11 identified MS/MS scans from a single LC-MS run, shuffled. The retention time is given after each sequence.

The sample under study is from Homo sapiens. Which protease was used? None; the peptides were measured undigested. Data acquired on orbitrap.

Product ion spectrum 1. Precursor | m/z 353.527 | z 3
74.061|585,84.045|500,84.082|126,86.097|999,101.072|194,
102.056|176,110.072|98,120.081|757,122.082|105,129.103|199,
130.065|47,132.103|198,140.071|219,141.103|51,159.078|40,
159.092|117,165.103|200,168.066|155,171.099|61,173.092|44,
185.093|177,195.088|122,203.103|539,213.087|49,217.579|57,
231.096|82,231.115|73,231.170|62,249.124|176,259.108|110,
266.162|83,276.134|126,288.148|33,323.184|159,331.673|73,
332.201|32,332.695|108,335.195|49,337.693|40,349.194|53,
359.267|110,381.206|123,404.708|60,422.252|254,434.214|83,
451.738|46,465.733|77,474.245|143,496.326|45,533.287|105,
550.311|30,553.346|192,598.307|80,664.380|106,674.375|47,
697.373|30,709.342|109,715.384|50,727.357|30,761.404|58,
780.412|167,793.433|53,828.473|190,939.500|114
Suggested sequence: TEFQGHKVI - 99%
What each peak is:
74.061|585 a1,84.045|500 immonium E-H2O,84.082|126 immonium K-NH3,86.097|999 immonium L/I,101.072|194 immonium Q,
102.056|176 immonium E,110.072|98 immonium H,120.081|757 immonium F,122.082|105 ?,129.103|199 ?,
130.065|47 ?,132.103|198 y1,140.071|219 ?,141.103|51 ?,159.078|40 ?,
159.092|117 ?,165.103|200 ?,168.066|155 ?,171.099|61 ?,173.092|44 ?,
185.093|177 ?,195.088|122 int(GH),203.103|539 a2,213.087|49 b2-H2O,217.579|57 ?,
231.096|82 b2,231.115|73 ?,231.170|62 y2,249.124|176 ?,259.108|110 ?,
266.162|83 int(HK),276.134|126 int(FQ),288.148|33 ?,323.184|159 int(GHK),331.673|73 ?,
332.201|32 ?,332.695|108 y6-NH3 2+,335.195|49 ?,337.693|40 ?,349.194|53 ?,
359.267|110 y3,381.206|123 ?,404.708|60 ?,422.252|254 int(GHKV),434.214|83 ?,
451.738|46 ?,465.733|77 ?,474.245|143 ?,496.326|45 y4,533.287|105 ?,
550.311|30 ?,553.346|192 y5,598.307|80 ?,664.380|106 y6-NH3,674.375|47 ?,
697.373|30 ?,709.342|109 ?,715.384|50 ?,727.357|30 ?,761.404|58 ?,
780.412|167 ?,793.433|53 ?,828.473|190 y7,939.500|114 y8-H2O
RT (min): 40.0

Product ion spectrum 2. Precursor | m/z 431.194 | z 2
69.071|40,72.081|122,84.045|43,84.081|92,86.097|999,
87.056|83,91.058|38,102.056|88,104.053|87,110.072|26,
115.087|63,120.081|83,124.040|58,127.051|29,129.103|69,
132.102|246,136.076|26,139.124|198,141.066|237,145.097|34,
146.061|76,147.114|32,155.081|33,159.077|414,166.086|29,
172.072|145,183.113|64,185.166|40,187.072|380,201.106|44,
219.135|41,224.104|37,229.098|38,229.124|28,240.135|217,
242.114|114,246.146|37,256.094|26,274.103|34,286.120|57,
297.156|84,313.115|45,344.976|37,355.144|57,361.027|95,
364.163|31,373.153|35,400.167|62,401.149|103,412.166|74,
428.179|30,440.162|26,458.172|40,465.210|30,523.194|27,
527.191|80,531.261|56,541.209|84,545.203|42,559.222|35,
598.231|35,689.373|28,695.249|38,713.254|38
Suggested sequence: GESGPMGNI - 99%
What each peak is:
69.071|40 ?,72.081|122 ?,84.045|43 immonium E-H2O,84.081|92 ?,86.097|999 immonium L/I,
87.056|83 immonium N,91.058|38 ?,102.056|88 immonium E,104.053|87 immonium M,110.072|26 ?,
115.087|63 ?,120.081|83 ?,124.040|58 ?,127.051|29 ?,129.103|69 ?,
132.102|246 y1,136.076|26 ?,139.124|198 ?,141.066|237 ?,145.097|34 ?,
146.061|76 ?,147.114|32 ?,155.081|33 int(GP),159.077|414 a2,166.086|29 ?,
172.072|145 int(GN),183.113|64 ?,185.166|40 ?,187.072|380 b2,201.106|44 ?,
219.135|41 ?,224.104|37 int(SGP-H2O),229.098|38 ?,229.124|28 ?,240.135|217 ?,
242.114|114 int(SGP),246.146|37 y2,256.094|26 b3-H2O,274.103|34 b3,286.120|57 ?,
297.156|84 ?,313.115|45 b4-H2O,344.976|37 ?,355.144|57 ?,361.027|95 ?,
364.163|31 ?,373.153|35 int(SGPM),400.167|62 int(PMGN),401.149|103 ?,412.166|74 ?,
428.179|30 b5,440.162|26 ?,458.172|40 ?,465.210|30 ?,523.194|27 ?,
527.191|80 ?,531.261|56 y5,541.209|84 b6-H2O,545.203|42 ?,559.222|35 b6,
598.231|35 b7-H2O,689.373|28 ?,695.249|38 ?,713.254|38 b8-NH3
RT (min): 54.7

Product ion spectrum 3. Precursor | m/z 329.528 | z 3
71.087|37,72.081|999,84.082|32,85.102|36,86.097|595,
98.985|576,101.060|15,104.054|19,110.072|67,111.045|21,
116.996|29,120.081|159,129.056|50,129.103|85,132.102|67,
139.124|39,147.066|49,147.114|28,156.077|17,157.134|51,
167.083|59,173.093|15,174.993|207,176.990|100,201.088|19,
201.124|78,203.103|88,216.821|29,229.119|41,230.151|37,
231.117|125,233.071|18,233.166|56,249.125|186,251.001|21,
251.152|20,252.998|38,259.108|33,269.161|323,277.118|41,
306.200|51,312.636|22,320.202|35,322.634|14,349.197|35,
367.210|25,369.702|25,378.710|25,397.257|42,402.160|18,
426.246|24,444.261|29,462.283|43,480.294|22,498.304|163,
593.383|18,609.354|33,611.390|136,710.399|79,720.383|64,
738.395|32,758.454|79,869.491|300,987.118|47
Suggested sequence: VEFLTKHL - 99%
What each peak is:
71.087|37 ?,72.081|999 immonium V,84.082|32 immonium K-NH3,85.102|36 ?,86.097|595 immonium L/I,
98.985|576 ?,101.060|15 ?,104.054|19 ?,110.072|67 immonium H,111.045|21 ?,
116.996|29 ?,120.081|159 immonium F,129.056|50 ?,129.103|85 ?,132.102|67 y1,
139.124|39 ?,147.066|49 ?,147.114|28 ?,156.077|17 ?,157.134|51 ?,
167.083|59 ?,173.093|15 ?,174.993|207 ?,176.990|100 ?,201.088|19 ?,
201.124|78 a2,203.103|88 ?,216.821|29 ?,229.119|41 b2,230.151|37 int(TK),
231.117|125 ?,233.071|18 ?,233.166|56 ?,249.125|186 int(EF-CO),251.001|21 ?,
251.152|20 y2-H2O,252.998|38 ?,259.108|33 int(EF-H2O),269.161|323 y2,277.118|41 int(EF),
306.200|51 y5 2+,312.636|22 ?,320.202|35 ?,322.634|14 ?,349.197|35 int(TKH-H2O),
367.210|25 int(TKH),369.702|25 ?,378.710|25 ?,397.257|42 y3,402.160|18 ?,
426.246|24 ?,444.261|29 ?,462.283|43 ?,480.294|22 y4-H2O,498.304|163 y4,
593.383|18 y5-H2O,609.354|33 ?,611.390|136 y5,710.399|79 ?,720.383|64 ?,
738.395|32 ?,758.454|79 y6,869.491|300 y7-H2O,987.118|47 ?
RT (min): 55.4

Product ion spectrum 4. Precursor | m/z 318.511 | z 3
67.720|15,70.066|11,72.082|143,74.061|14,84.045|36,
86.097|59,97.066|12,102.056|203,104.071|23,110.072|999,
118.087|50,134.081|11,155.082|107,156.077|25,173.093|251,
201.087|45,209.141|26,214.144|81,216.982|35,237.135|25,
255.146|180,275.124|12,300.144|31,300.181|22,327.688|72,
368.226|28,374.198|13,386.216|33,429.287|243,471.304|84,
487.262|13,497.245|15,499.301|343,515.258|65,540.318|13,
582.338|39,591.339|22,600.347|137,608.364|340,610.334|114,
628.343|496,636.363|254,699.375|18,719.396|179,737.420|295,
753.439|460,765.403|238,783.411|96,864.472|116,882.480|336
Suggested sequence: AEGRTALHV - 98%
What each peak is:
67.720|15 ?,70.066|11 ?,72.082|143 immonium V,74.061|14 immonium T,84.045|36 immonium E-H2O,
86.097|59 immonium L/I,97.066|12 ?,102.056|203 immonium E,104.071|23 ?,110.072|999 immonium H,
118.087|50 y1,134.081|11 ?,155.082|107 ?,156.077|25 ?,173.093|251 a2,
201.087|45 b2,209.141|26 ?,214.144|81 ?,216.982|35 ?,237.135|25 y2-H2O,
255.146|180 y2,275.124|12 ?,300.144|31 ?,300.181|22 ?,327.688|72 ?,
368.226|28 y3,374.198|13 ?,386.216|33 int(GRTA),429.287|243 ?,471.304|84 ?,
487.262|13 a5,497.245|15 b5-H2O,499.301|343 ?,515.258|65 b5,540.318|13 y5,
582.338|39 ?,591.339|22 ?,600.347|137 ?,608.364|340 ?,610.334|114 ?,
628.343|496 ?,636.363|254 ?,699.375|18 b7,719.396|179 ?,737.420|295 ?,
753.439|460 y7,765.403|238 ?,783.411|96 ?,864.472|116 y8-H2O,882.480|336 y8
RT (min): 31.6

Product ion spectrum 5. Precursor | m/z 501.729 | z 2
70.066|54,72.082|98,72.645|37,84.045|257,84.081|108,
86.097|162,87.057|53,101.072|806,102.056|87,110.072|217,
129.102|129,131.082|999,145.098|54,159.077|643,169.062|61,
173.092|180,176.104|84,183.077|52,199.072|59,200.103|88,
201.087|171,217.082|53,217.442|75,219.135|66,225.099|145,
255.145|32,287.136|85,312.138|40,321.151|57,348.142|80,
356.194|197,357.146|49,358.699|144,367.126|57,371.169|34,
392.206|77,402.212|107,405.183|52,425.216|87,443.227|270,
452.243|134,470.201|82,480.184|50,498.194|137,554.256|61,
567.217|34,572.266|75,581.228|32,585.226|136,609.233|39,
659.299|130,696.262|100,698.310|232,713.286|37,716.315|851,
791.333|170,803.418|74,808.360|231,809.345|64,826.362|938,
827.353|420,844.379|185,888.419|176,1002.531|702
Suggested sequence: SAQGSESHSL - 99%
What each peak is:
70.066|54 ?,72.082|98 ?,72.645|37 ?,84.045|257 immonium E-H2O,84.081|108 ?,
86.097|162 immonium L/I,87.057|53 ?,101.072|806 immonium Q,102.056|87 immonium E,110.072|217 immonium H,
129.102|129 ?,131.082|999 a2,145.098|54 ?,159.077|643 b2,169.062|61 ?,
173.092|180 ?,176.104|84 ?,183.077|52 ?,199.072|59 int(SE-H2O),200.103|88 int(AQ),
201.087|171 ?,217.082|53 int(SE),217.442|75 ?,219.135|66 y2,225.099|145 int(SH),
255.145|32 ?,287.136|85 b3,312.138|40 ?,321.151|57 y6-H2O 2+,348.142|80 ?,
356.194|197 y3,357.146|49 ?,358.699|144 ?,367.126|57 ?,371.169|34 ?,
392.206|77 ?,402.212|107 ?,405.183|52 ?,425.216|87 y4-H2O,443.227|270 y4,
452.243|134 ?,470.201|82 ?,480.184|50 ?,498.194|137 ?,554.256|61 y5-H2O,
567.217|34 ?,572.266|75 y5,581.228|32 ?,585.226|136 ?,609.233|39 ?,
659.299|130 y6,696.262|100 ?,698.310|232 y7-H2O,713.286|37 ?,716.315|851 y7,
791.333|170 ?,803.418|74 ?,808.360|231 ?,809.345|64 ?,826.362|938 y8-H2O,
827.353|420 y8-NH3,844.379|185 y8,888.419|176 ?,1002.531|702 ?
RT (min): 21.8

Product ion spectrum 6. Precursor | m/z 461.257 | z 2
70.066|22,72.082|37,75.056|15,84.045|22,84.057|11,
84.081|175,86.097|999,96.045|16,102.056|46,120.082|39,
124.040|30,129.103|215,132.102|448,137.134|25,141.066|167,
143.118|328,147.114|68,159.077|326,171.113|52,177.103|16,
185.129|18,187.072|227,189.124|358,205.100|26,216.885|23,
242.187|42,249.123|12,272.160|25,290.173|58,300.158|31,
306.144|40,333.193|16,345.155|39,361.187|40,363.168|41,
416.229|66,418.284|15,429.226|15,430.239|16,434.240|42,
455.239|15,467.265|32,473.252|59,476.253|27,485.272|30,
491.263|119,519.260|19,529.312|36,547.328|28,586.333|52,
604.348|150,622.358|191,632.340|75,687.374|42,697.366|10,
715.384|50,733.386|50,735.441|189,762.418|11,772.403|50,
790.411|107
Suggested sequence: GEIKGFTGI - 99%
What each peak is:
70.066|22 ?,72.082|37 ?,75.056|15 ?,84.045|22 immonium E-H2O,84.057|11 ?,
84.081|175 immonium K-NH3,86.097|999 immonium L/I,96.045|16 ?,102.056|46 immonium E,120.082|39 immonium F,
124.040|30 ?,129.103|215 ?,132.102|448 y1,137.134|25 ?,141.066|167 ?,
143.118|328 ?,147.114|68 ?,159.077|326 a2,171.113|52 y2-H2O,177.103|16 int(GF-CO),
185.129|18 ?,187.072|227 b2,189.124|358 y2,205.100|26 int(GF),216.885|23 ?,
242.187|42 int(IK),249.123|12 int(FT),272.160|25 a3,290.173|58 y3,300.158|31 b3,
306.144|40 int(GFT),333.193|16 int(KGF),345.155|39 ?,361.187|40 ?,363.168|41 int(GFTG),
416.229|66 ?,418.284|15 ?,429.226|15 ?,430.239|16 ?,434.240|42 int(KGFT),
455.239|15 ?,467.265|32 b5-H2O,473.252|59 ?,476.253|27 y5-H2O,485.272|30 b5,
491.263|119 ?,519.260|19 ?,529.312|36 ?,547.328|28 ?,586.333|52 ?,
604.348|150 y6-H2O,622.358|191 y6,632.340|75 b6,687.374|42 ?,697.366|10 ?,
715.384|50 b7-H2O,733.386|50 b7,735.441|189 y7,762.418|11 a8,772.403|50 b8-H2O,
790.411|107 b8
RT (min): 62.7

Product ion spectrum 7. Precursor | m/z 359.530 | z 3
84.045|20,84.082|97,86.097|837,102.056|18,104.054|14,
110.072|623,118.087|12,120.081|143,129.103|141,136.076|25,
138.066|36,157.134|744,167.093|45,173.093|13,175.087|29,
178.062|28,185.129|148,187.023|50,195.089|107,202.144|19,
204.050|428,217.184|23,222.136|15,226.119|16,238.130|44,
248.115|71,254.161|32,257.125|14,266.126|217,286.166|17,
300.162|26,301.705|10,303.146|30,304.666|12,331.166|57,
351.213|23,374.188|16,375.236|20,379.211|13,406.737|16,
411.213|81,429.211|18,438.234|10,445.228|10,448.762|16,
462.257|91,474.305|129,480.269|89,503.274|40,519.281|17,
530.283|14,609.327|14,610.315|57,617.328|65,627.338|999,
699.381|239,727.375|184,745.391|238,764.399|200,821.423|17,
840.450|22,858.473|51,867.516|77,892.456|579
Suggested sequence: ALAGHPRAHF - 99%
What each peak is:
84.045|20 ?,84.082|97 ?,86.097|837 immonium L/I,102.056|18 ?,104.054|14 ?,
110.072|623 immonium H,118.087|12 ?,120.081|143 immonium F,129.103|141 ?,136.076|25 ?,
138.066|36 ?,157.134|744 a2,167.093|45 int(GH-CO),173.093|13 ?,175.087|29 ?,
178.062|28 ?,185.129|148 b2,187.023|50 ?,195.089|107 int(GH),202.144|19 ?,
204.050|428 ?,217.184|23 ?,222.136|15 ?,226.119|16 ?,238.130|44 ?,
248.115|71 ?,254.161|32 int(PR),257.125|14 ?,266.126|217 int(AGH),286.166|17 ?,
300.162|26 ?,301.705|10 ?,303.146|30 y2,304.666|12 ?,331.166|57 ?,
351.213|23 ?,374.188|16 y3,375.236|20 ?,379.211|13 b8-NH3 2+,406.737|16 ?,
411.213|81 y7 2+,429.211|18 ?,438.234|10 ?,445.228|10 ?,448.762|16 ?,
462.257|91 int(HPRA),474.305|129 ?,480.269|89 ?,503.274|40 y9 2+,519.281|17 ?,
530.283|14 y4,609.327|14 ?,610.315|57 y5-NH3,617.328|65 ?,627.338|999 y5,
699.381|239 ?,727.375|184 ?,745.391|238 ?,764.399|200 y6,821.423|17 y7,
840.450|22 ?,858.473|51 ?,867.516|77 ?,892.456|579 y8
RT (min): 27.6

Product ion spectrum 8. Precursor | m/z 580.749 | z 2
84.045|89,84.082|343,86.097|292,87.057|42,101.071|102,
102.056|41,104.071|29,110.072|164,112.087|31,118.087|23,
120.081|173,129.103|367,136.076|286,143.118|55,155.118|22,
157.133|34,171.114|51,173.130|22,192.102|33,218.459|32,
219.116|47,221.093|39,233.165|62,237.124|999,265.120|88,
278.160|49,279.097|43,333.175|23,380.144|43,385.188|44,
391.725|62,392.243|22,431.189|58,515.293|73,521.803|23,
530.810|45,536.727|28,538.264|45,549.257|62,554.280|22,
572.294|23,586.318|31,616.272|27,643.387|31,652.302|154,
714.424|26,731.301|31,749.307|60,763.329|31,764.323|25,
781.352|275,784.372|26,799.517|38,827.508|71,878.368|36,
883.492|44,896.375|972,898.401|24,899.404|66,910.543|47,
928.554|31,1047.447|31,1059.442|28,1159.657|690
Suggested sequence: TYDENTRDF - 99%
What each peak is:
84.045|89 immonium E-H2O,84.082|343 ?,86.097|292 ?,87.057|42 immonium N,101.071|102 ?,
102.056|41 immonium E,104.071|29 ?,110.072|164 ?,112.087|31 immonium R-NH3,118.087|23 ?,
120.081|173 immonium F,129.103|367 ?,136.076|286 immonium Y,143.118|55 ?,155.118|22 ?,
157.133|34 ?,171.114|51 ?,173.130|22 ?,192.102|33 ?,218.459|32 ?,
219.116|47 ?,221.093|39 ?,233.165|62 ?,237.124|999 a2,265.120|88 b2,
278.160|49 ?,279.097|43 int(YD),333.175|23 ?,380.144|43 b3,385.188|44 ?,
391.725|62 ?,392.243|22 ?,431.189|58 ?,515.293|73 ?,521.803|23 ?,
530.810|45 ?,536.727|28 ?,538.264|45 y4,549.257|62 ?,554.280|22 ?,
572.294|23 ?,586.318|31 ?,616.272|27 ?,643.387|31 ?,652.302|154 y5,
714.424|26 ?,731.301|31 ?,749.307|60 ?,763.329|31 y6-H2O,764.323|25 y6-NH3,
781.352|275 y6,784.372|26 ?,799.517|38 ?,827.508|71 ?,878.368|36 y7-H2O,
883.492|44 ?,896.375|972 y7,898.401|24 ?,899.404|66 ?,910.543|47 ?,
928.554|31 ?,1047.447|31 ?,1059.442|28 y8,1159.657|690 ?
RT (min): 39.8

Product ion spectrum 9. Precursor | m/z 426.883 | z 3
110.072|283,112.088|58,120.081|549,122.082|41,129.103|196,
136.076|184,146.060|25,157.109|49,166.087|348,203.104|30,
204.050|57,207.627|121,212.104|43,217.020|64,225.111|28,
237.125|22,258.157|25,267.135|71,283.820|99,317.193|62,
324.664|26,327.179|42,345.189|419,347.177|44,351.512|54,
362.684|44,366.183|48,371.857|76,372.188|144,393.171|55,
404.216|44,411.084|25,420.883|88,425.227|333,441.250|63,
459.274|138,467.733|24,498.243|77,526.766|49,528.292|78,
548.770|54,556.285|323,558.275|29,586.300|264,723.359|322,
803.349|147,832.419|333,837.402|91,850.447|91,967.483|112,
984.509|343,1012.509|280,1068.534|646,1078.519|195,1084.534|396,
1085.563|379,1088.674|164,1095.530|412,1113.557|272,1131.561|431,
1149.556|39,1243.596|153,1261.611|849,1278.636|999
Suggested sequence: RTSPNHRYTF - 99%
What each peak is:
110.072|283 immonium H,112.088|58 immonium R-NH3,120.081|549 immonium F,122.082|41 ?,129.103|196 ?,
136.076|184 immonium Y,146.060|25 ?,157.109|49 ?,166.087|348 y1,203.104|30 ?,
204.050|57 ?,207.627|121 ?,212.104|43 int(PN),217.020|64 ?,225.111|28 ?,
237.125|22 ?,258.157|25 b2,267.135|71 y2,283.820|99 ?,317.193|62 a3,
324.664|26 ?,327.179|42 b3-H2O,345.189|419 b3,347.177|44 b6 2+,351.512|54 ?,
362.684|44 ?,366.183|48 ?,371.857|76 ?,372.188|144 ?,393.171|55 ?,
404.216|44 ?,411.084|25 ?,420.883|88 p-H2O 3+,425.227|333 b7 2+,441.250|63 ?,
459.274|138 ?,467.733|24 y7 2+,498.243|77 b8-NH3 2+,526.766|49 ?,528.292|78 a5,
548.770|54 b9-NH3 2+,556.285|323 b5,558.275|29 ?,586.300|264 y4,723.359|322 y5,
803.349|147 ?,832.419|333 b7-NH3,837.402|91 y6,850.447|91 ?,967.483|112 ?,
984.509|343 a8,1012.509|280 b8,1068.534|646 ?,1078.519|195 ?,1084.534|396 ?,
1085.563|379 a9,1088.674|164 ?,1095.530|412 ?,1113.557|272 b9,1131.561|431 ?,
1149.556|39 ?,1243.596|153 ?,1261.611|849 ?,1278.636|999 p
RT (min): 27.0

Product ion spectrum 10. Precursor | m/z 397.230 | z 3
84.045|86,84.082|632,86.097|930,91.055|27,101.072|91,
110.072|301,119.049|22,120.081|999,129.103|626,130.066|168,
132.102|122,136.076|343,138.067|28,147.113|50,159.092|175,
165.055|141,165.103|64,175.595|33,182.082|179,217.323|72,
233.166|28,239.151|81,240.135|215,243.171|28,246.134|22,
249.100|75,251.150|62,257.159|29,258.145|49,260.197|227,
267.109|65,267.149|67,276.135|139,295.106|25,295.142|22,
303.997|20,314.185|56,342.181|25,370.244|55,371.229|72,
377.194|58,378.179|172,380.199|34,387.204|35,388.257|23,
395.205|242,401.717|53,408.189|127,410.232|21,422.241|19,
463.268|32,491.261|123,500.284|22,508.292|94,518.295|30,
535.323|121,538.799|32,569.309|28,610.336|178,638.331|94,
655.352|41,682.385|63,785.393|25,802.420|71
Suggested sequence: KEHLFFQKI - 99%
What each peak is:
84.045|86 immonium E-H2O,84.082|632 immonium K-NH3,86.097|930 immonium L/I,91.055|27 ?,101.072|91 immonium Q,
110.072|301 immonium H,119.049|22 ?,120.081|999 immonium F,129.103|626 ?,130.066|168 ?,
132.102|122 y1,136.076|343 ?,138.067|28 ?,147.113|50 ?,159.092|175 ?,
165.055|141 ?,165.103|64 ?,175.595|33 ?,182.082|179 ?,217.323|72 ?,
233.166|28 ?,239.151|81 ?,240.135|215 b2-H2O,243.171|28 y2-NH3,246.134|22 b4-NH3 2+,
249.100|75 int(EH-H2O),251.150|62 int(HL),257.159|29 int(QK),258.145|49 b2,260.197|227 y2,
267.109|65 int(EH),267.149|67 int(FF-CO),276.135|139 int(FQ),295.106|25 ?,295.142|22 int(FF),
303.997|20 ?,314.185|56 ?,342.181|25 ?,370.244|55 y3-H2O,371.229|72 y3-NH3,
377.194|58 b3-H2O,378.179|172 b3-NH3,380.199|34 ?,387.204|35 ?,388.257|23 y3,
395.205|242 b3,401.717|53 b6 2+,408.189|127 ?,410.232|21 ?,422.241|19 ?,
463.268|32 ?,491.261|123 b4-NH3,500.284|22 ?,508.292|94 b4,518.295|30 y4-NH3,
535.323|121 y4,538.799|32 ?,569.309|28 ?,610.336|178 ?,638.331|94 b5-NH3,
655.352|41 b5,682.385|63 y5,785.393|25 b6-NH3,802.420|71 b6
RT (min): 53.9

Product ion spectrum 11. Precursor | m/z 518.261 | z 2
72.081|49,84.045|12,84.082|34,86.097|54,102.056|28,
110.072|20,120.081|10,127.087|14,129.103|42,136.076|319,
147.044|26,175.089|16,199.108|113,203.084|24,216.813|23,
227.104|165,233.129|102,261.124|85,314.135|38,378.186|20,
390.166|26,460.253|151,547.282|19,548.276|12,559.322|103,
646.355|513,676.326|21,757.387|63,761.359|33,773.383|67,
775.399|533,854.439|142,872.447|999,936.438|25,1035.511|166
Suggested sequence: YPESVGREV - 99%
What each peak is:
72.081|49 immonium V,84.045|12 immonium E-H2O,84.082|34 ?,86.097|54 ?,102.056|28 immonium E,
110.072|20 ?,120.081|10 ?,127.087|14 ?,129.103|42 ?,136.076|319 immonium Y,
147.044|26 ?,175.089|16 ?,199.108|113 int(PE-CO),203.084|24 ?,216.813|23 ?,
227.104|165 int(PE),233.129|102 a2,261.124|85 b2,314.135|38 int(PES),378.186|20 ?,
390.166|26 b3,460.253|151 y4,547.282|19 ?,548.276|12 ?,559.322|103 y5,
646.355|513 y6,676.326|21 ?,757.387|63 y7-H2O,761.359|33 ?,773.383|67 ?,
775.399|533 y7,854.439|142 y8-H2O,872.447|999 y8,936.438|25 ?,1035.511|166 p
RT (min): 41.2